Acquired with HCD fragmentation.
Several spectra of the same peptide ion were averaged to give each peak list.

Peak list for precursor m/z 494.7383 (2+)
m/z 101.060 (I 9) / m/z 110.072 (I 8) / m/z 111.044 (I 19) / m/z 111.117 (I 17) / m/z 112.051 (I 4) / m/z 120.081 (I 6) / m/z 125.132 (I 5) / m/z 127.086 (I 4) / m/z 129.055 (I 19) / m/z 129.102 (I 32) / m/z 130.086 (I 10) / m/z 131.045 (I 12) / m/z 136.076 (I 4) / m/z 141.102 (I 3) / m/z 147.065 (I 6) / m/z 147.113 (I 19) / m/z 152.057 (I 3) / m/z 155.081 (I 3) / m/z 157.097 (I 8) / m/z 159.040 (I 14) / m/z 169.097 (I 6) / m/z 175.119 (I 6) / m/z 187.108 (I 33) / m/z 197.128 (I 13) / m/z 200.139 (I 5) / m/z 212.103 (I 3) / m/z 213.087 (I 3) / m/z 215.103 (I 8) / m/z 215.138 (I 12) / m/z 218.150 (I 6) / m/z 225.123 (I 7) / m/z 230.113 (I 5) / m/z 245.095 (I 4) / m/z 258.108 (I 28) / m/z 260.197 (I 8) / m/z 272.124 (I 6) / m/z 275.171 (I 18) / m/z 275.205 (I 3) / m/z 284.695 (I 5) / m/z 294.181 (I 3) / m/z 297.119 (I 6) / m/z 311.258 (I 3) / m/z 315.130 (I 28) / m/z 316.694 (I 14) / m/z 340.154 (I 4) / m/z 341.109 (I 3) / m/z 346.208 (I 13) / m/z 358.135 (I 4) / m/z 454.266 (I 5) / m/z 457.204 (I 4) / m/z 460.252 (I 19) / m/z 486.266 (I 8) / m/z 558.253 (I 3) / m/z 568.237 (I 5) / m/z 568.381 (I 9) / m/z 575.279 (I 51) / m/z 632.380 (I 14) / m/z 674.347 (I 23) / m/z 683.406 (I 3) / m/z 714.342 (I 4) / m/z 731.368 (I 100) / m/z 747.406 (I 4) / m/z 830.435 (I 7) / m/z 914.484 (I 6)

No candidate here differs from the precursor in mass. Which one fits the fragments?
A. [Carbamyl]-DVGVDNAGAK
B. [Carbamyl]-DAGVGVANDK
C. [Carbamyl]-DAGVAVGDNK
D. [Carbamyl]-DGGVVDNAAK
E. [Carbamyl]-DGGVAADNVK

Pick A, [Carbamyl]-DVGVDNAGAK. Count the b and y ions that match: 12 for A, 3 for B, 4 for C, 4 for D and 3 for E.

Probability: 99%
Interpreted peaks: 129.10 y1-H2O | 130.09 y1-NH3 | 131.05 a1 | 147.11 y1 | 157.10 int. VG | 159.04 b1 | 187.11 int. VD-CO | 200.14 y2-H2O | 215.10 int. VD | 218.15 y2 | 230.11 a2 | 258.11 b2 | 272.12 int. GVD | 275.17 y3 | 297.12 b3-H2O | 315.13 b3 | 346.21 y4 | 358.14 int. DNAG | 460.25 y5 | 558.25 y6-NH3 | 575.28 y6 | 674.35 y7 | 714.34 y8-NH3 | 731.37 y8 | 830.44 y9